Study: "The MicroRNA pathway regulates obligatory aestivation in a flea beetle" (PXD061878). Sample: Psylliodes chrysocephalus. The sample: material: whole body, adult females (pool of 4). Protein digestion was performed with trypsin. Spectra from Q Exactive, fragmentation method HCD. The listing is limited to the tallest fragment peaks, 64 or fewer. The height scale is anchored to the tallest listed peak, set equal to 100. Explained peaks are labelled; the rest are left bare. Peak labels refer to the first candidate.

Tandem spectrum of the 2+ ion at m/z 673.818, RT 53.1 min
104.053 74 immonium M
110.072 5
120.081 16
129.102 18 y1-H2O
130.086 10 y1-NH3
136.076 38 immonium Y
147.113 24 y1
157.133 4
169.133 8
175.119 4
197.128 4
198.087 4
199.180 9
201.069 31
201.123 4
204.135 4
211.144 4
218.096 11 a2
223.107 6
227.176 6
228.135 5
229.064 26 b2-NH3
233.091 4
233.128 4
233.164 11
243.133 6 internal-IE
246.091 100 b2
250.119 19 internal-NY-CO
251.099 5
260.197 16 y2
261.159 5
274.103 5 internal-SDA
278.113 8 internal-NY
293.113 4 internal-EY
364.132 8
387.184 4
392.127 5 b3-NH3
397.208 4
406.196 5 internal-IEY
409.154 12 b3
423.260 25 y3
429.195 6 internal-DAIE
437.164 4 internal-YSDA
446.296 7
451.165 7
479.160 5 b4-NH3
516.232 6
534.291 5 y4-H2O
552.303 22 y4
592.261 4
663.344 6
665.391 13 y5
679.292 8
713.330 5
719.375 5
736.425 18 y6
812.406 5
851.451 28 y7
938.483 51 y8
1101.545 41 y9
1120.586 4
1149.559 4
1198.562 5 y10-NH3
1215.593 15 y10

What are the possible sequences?
MNYSDAIEYLK (confidence 99%)

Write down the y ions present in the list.
y1, y2, y3, y4, y5, y6, y7, y8, y9 and y10.

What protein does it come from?
Asparagine--tRNA ligase, cytoplasmic (PSYICH_LOCUS12245, A0A9P0D5D8), residues 394 to 404.